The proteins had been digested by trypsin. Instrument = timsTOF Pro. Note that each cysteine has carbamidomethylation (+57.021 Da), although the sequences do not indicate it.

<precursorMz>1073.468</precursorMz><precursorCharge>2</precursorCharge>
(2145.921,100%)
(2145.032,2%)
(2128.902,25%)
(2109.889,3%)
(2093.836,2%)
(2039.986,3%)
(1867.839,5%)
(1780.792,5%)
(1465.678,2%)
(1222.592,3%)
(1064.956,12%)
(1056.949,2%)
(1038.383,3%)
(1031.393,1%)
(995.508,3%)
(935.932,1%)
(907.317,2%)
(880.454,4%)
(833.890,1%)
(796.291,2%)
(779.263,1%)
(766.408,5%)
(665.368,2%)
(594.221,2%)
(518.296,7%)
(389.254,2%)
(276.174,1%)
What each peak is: 276.17 (y2), 389.25 (y3), 518.30 (y4), 594.22 (b5), 665.37 (y5), 766.41 (y6), 779.26 (b7-NH3), 796.29 (b7), 833.89 (y14^2), 880.45 (y7), 907.32 (b8-NH3), 1038.38 (b9), 1064.96 (precursor-NH3^2), 1222.59 (y10), 1465.68 (y12), 1780.79 (y15), 1867.84 (y16), 2145.92 (precursor)
Top hit: DYSNNSDQNNNNTFELTR
P(correct): 99%
Next best: -
Backbone bonds with an ion: 14 of 17; From protein: glycine--tRNA ligase (PBANKA_1022800, A0A509AR90); Protein positions: 616-633; Taxon: Plasmodium berghei; Order not fixed by the main ion series: D1-Y2, T17-R18